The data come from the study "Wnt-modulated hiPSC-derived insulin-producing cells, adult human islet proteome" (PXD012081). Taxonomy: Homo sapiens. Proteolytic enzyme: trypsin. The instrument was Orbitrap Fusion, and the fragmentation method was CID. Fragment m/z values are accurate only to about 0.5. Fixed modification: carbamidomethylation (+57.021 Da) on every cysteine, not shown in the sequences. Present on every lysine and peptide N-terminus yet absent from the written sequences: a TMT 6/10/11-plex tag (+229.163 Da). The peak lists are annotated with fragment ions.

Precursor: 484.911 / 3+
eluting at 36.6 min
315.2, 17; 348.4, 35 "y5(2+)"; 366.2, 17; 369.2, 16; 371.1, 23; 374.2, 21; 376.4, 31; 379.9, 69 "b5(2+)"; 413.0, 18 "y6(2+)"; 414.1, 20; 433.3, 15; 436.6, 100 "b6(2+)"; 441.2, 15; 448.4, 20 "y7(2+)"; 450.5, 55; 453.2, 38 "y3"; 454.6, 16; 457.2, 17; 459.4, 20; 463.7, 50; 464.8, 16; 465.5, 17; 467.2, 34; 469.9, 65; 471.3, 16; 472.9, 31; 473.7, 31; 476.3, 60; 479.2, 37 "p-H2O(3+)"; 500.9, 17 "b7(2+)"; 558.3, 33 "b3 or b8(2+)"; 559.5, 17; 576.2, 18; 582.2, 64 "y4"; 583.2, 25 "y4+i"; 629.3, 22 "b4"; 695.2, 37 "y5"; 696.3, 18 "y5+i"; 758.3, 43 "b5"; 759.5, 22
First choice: EAQAELEDYR - 0.99
Theoretical neutral mass: 1451.7095 Da; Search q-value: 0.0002; Taxon: Homo sapiens; Measured neutral mass: 1451.711 Da